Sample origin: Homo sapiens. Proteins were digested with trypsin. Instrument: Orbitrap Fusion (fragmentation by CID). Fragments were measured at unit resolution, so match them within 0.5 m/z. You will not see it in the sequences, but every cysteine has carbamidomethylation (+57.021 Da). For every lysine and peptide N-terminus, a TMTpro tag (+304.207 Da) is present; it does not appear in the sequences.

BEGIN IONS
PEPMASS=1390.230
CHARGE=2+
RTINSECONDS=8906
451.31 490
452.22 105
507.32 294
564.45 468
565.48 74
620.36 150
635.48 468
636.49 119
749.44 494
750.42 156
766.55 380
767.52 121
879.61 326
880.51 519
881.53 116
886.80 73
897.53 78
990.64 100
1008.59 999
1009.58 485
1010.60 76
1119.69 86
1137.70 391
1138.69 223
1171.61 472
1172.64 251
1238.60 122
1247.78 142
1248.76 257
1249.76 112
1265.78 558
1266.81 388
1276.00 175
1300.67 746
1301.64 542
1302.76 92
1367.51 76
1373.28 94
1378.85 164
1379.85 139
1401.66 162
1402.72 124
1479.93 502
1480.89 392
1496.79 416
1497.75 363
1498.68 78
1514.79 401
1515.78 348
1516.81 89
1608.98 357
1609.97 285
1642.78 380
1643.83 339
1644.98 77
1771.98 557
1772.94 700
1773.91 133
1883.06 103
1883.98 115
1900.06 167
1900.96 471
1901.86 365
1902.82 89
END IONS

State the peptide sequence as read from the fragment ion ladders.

A neutral mass of 2778.445 Da follows from the precursor at m/z 1390.230 with charge 2+.

Stepping through the y ions from the C-terminus, beginning from water plus a proton (19.018):
y1 451.31: +432.29 = K(+304.21)
y2 564.45: +113.14 = L/I
y3 635.48: +71.03 = A
y4 766.55: +131.07 = M
y5 879.61: +113.06 = L/I
y7 1137.70: +258.09 = a gap consistent with E + E
y8 1265.78: +128.08 = Q
y9 1378.85: +113.07 = L/I
y10 1479.93: +101.08 = T
y11 1608.98: +129.05 = E
y12 1771.98: +163.00 = Y
y13 1900.06: +128.08 = Q
Interval from the last y ion to the full peptide (MH+): 879.39 = a gap, left open

b ions: N-terminus first, starting mass one proton (1.007):
b2 507.32: +506.31 = a gap that could be A + M, or D + S, or T + T, after taking off the terminal +304.21
b3 620.36: +113.04 = L/I
b4 749.44: +129.08 = E
b5 880.51: +131.07 = M
b7 1171.61: +291.10 = a gap that could be C(+57.02) + M, or Q + Y
b8 1300.67: +129.06 = E
b9 1401.66: +100.99 = T
b10 1514.79: +113.13 = L/I
b11 1642.78: +127.99 = Q
b13 1900.96: +258.18 = a gap consistent with E + E

From these steps alone: [506.31 Da]LEMQYETLQ[258.18 Da]LMALK. Leu and Ile weigh the same, so both are written L.

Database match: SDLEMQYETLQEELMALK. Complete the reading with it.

(tmtpro)-SD accounts for the 506.31 gap (calc. 506.266).
EE accounts for the 258.18 gap (calc. 258.085).
Its calculated mass is 2778.432 Da, and the precursor gives 2778.445.

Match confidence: very high
Ion assignments:
  451.31 y1+
  564.45 y2+
  635.48 y3+
  766.55 y4+
  879.61 y5+
  1137.70 y7+
  1265.78 y8+
  1378.85 y9+
  1479.93 y10+
  1608.98 y11+
  1771.98 y12+
  886.80 y12++
  1900.06 y13+
  507.32 b2+
  620.36 b3+
  749.44 b4+
  880.51 b5+
  1171.61 b7+
  1300.67 b8+
  1401.66 b9+
  1514.79 b10+
  1642.78 b11+
  1900.96 b13+
  1119.69 y7-H2O+
  1247.78 y8-H2O+
  1248.76 y8-NH3+
  1883.06 y13-NH3+
  1496.79 b10-H2O+
  990.64 y6-H2O+ or b6-H2O+
  1008.59 b6+ or y6+
  452.22 y1+ iso1
  565.48 y2+ iso1
  636.49 y3+ iso1
  750.42 b4+ iso1
  767.52 y4+ iso1
  881.53 b5+ iso1
  1138.69 y7+ iso1
  1172.64 b7+ iso1
  1249.76 y8-NH3+ iso1
  1266.81 y8+ iso1
  1301.64 b8+ iso1
  1379.85 y9+ iso1
  1402.72 b9+ iso1
  1480.89 y10+ iso1
  1497.75 b10-H2O+ iso1
  1515.78 b10+ iso1
  1609.97 y11+ iso1
  1643.83 b11+ iso1
  1772.94 y12+ iso1
  1883.98 y13-NH3+ iso1
  1901.86 b13+ iso1